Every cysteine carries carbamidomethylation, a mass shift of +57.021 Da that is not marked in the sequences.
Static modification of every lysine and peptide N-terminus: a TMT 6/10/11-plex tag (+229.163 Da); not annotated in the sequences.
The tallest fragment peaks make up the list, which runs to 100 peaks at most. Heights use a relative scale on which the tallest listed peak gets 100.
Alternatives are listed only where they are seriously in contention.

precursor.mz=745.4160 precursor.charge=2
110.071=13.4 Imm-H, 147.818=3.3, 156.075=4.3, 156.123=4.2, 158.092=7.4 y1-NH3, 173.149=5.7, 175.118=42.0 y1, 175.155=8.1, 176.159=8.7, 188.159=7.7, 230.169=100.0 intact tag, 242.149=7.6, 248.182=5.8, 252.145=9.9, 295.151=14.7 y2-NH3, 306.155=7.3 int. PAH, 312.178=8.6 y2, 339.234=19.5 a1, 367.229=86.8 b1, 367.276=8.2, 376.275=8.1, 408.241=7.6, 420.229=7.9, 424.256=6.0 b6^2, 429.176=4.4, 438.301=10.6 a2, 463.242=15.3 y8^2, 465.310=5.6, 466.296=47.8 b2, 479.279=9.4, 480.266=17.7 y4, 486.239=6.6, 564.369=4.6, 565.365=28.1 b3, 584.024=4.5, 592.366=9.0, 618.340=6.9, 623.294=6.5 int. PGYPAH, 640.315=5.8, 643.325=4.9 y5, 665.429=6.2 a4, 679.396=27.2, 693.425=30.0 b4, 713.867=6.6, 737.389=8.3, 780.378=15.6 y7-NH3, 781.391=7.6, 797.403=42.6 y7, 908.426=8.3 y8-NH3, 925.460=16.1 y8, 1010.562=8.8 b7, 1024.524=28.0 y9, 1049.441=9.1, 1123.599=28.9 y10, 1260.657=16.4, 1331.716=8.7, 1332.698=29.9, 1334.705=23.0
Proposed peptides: {"HVVQPGYPAHR": "confident, 99%"}
PTMs: only the fixed ones
Elemental formula: C65[13C]4H105N20[15N]O16
Error: +1.5 ppm
Share of listed intensity explained: 68%
Order not shown by the fragments: P5-G6, P8-A9

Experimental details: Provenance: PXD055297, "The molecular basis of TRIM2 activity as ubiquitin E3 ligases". Species listed for the study: Homo sapiens and Mus musculus. Sample conditions: method: TMT isobaric labelling, high pH reversed-phase fractionation, nanoLC-MS/MS DDA; fraction: fraction 11. The sample was digested using trypsin. Peptides were fragmented with HCD.